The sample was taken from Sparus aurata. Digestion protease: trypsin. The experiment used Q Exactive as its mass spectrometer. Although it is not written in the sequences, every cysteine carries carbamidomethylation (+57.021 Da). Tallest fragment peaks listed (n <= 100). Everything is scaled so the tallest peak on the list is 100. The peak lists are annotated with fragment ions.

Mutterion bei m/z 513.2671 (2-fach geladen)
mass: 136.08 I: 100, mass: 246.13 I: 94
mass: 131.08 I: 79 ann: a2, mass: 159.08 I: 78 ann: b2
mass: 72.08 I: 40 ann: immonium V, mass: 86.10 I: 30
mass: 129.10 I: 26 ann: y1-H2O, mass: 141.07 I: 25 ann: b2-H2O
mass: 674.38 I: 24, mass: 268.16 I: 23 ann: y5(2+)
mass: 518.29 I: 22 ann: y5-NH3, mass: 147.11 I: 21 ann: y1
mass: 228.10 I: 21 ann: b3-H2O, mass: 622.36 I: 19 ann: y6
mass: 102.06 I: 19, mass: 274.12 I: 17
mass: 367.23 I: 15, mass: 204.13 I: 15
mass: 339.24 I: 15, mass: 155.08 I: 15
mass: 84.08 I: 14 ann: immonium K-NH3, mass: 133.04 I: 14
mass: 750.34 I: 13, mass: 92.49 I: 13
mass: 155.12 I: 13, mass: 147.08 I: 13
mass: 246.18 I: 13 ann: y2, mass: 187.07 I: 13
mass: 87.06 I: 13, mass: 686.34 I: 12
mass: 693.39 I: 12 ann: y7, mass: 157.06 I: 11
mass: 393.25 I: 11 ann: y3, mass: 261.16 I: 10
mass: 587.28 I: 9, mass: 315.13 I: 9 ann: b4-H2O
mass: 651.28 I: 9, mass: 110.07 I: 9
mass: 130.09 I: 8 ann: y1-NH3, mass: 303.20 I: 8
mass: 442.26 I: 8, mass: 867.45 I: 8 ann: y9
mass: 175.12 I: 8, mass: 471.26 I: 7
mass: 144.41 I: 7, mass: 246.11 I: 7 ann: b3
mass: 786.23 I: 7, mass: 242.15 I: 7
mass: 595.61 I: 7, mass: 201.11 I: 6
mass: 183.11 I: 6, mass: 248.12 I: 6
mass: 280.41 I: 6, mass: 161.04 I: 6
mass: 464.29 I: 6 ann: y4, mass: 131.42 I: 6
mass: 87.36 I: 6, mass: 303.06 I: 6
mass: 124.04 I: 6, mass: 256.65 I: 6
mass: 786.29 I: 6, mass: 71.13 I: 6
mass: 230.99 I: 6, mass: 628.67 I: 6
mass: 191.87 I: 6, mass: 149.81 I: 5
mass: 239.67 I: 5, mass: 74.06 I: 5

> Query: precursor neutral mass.
1024.520 Da [(m/z − 1.00728) × 2].

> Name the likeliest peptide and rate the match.
SASSASAAFVK [0.99]